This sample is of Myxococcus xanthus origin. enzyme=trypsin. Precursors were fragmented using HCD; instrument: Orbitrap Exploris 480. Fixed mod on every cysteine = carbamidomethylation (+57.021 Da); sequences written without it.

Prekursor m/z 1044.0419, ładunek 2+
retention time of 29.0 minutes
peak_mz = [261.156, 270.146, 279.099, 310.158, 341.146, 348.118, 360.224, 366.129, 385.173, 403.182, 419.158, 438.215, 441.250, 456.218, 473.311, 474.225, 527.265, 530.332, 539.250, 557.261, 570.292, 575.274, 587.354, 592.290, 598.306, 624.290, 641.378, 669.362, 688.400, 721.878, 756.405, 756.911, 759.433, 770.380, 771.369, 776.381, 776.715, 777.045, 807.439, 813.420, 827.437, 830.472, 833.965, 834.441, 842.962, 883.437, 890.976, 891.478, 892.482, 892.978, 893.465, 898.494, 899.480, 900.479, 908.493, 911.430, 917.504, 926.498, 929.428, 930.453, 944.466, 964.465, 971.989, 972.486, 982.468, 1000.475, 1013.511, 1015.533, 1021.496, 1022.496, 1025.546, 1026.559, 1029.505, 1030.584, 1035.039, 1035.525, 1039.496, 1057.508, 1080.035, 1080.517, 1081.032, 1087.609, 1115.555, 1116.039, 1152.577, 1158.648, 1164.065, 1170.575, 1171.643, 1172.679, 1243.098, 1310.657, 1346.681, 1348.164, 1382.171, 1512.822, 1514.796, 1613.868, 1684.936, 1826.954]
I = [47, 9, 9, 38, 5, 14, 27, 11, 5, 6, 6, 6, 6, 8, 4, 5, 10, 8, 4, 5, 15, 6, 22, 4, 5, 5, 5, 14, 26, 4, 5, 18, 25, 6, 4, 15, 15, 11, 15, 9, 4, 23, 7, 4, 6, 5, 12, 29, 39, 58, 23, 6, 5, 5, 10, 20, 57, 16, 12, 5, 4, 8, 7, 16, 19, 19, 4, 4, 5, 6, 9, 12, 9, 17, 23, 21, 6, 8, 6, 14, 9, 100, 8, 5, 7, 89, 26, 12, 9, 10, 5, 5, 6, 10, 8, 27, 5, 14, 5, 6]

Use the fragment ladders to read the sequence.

The precursor, m/z 1044.0419 with charge state 2+, has neutral mass 2086.069 Da.

y fragments, read from the C-terminus, starting with one water and one proton (19.018):
y? 261.156: +242.138 = a gap that fits E + L/I, or K + N (order open)
y? 360.224: +99.068 = V
y? 473.311: +113.087 = L/I
y? 530.332: +57.021 = G
y? 587.354: +57.022 = G
y? 688.400: +101.046 = T
y? 759.433: +71.033 = A
y? 830.472: +71.039 = A
y? 917.504: +87.032 = S
y? 1030.584: +113.080 = L/I
y? 1087.609: +57.025 = G
y? 1158.648: +71.039 = A
y? 1512.822: +354.174 = K(+226.08)
y? 1613.868: +101.046 = T
Taking the last y ion from MH+ leaves 473.21 = a stretch of undetermined residues

b-ion ladder, read starting at the N-terminus, from a single proton (1.007):
b? 403.182: +402.175 = a stretch of undetermined residues
b? 474.225: +71.043 = A
b? 575.274: +101.049 = T
b? 929.428: +354.154 = K(+226.08)
b? 1000.475: +71.047 = A
b? 1057.508: +57.033 = G
b? 1170.575: +113.067 = L/I

That gives {402.175}ATK(bio)AGLSAATGGLV{242.138}; these steps do not settle the rest. L is written for L/I.

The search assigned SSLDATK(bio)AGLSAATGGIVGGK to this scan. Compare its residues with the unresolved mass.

- SSLD: calculated 402.175, observed 402.175
- GGK: calculated 242.138, observed 242.138
Whole peptide: calculated 2086.073 Da, measured 2086.069.

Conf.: 0.90
What each peak is: {"y3": 261.156, "y4": 360.224, "y5": 473.311, "y6": 530.332, "y7": 587.354, "y8": 688.400, "y9": 759.433, "y10": 830.472, "y11": 917.504, "y12": 1030.584, "y13": 1087.609, "y14": 1158.648, "y15": 1512.822, "y15++": 756.911, "y16": 1613.868, "y16++": 807.439, "y17": 1684.936, "y17++": 842.962, "y18++": 900.479, "b4": 403.182, "b5": 474.225, "b6": 575.274, "b7": 929.428, "b8": 1000.475, "b9": 1057.508, "b10": 1170.575, "b18": 1826.954, "y11-H2O": 899.480, "y17-H2O++": 833.965, "y17-NH3++": 834.441, "y18-H2O++": 891.478, "b3-H2O": 270.146, "b4-H2O": 385.173, "b6-H2O": 557.261, "b7-H2O": 911.430, "b8-H2O": 982.468, "b9-H2O": 1039.496, "b10-H2O": 1152.577, "b12-H2O": 1310.657, "b15-H2O++": 770.380, "a8": 972.486, "a9": 1029.505, "p-H2O++": 1035.039, "p-NH3++": 1035.525, "internal ATK(bio)": 527.265, "internal ATK(bio)A": 598.306}